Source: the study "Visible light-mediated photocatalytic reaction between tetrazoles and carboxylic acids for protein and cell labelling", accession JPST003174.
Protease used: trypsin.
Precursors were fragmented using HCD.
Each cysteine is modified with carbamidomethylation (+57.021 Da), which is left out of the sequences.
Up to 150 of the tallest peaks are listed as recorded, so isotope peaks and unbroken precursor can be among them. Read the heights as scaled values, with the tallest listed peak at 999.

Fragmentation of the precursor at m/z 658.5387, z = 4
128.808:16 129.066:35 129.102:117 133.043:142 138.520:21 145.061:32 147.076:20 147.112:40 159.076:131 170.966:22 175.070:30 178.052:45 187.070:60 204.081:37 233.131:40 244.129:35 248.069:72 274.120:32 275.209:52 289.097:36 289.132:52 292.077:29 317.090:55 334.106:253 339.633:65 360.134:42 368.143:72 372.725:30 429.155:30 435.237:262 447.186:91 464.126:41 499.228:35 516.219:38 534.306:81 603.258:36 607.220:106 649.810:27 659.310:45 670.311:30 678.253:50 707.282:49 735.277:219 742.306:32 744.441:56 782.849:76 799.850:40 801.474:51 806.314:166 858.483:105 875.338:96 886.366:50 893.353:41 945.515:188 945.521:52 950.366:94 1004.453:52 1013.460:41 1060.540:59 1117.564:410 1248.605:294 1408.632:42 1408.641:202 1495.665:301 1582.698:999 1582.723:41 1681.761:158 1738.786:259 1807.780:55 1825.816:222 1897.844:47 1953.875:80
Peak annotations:
y1 +K 147.112
y2 +K 275.209
y3 +C 435.237
y4 +V 534.306
y6 +PL 744.441
y6 2+ 372.725
y8 +GG 858.483
y9 +S 945.521
y10 +D 1060.540
y11 +G 1117.564
y12 +M 1248.605
y13 +C 1408.641
y14 +S 1495.665
y14 3+ 499.228
y15 +S 1582.698
y16 +V 1681.761
y17 +G 1738.786
y18 +S 1825.816
y20 +GA 1953.875
b2 +DA 187.070
b3 +M(ox) 334.106
b4 +I 447.186
b5 +C 607.220
b6 +A 678.253
b7 +G 735.277
b8 +A 806.314
b9 +S 893.353
b10 +G 950.366
y1-H2O 129.102
y15-H2O 2+ 782.849
y21-NH3 2+ 1004.453
b9-H2O 875.338
b10-CH4SO 886.366
a2 159.076
a7 707.282
internal AG 129.066
internal SG 145.061
internal SS-CO 147.076
internal SS 175.070
internal SGV 244.129
internal SC 248.069
internal IC 274.120
internal CAG 289.097
internal CK 289.132
internal CM 292.077
internal CAGA 360.134
internal CMGD 464.126
immonium C(cam) 133.043
Candidates, best first:
- DAM(ox)ICAGASGVSSCMGDSGGPLVCKK	secure
Chemical formula: C103H175N31O39S5 | Backbone bonds with an ion: 22 of 25 | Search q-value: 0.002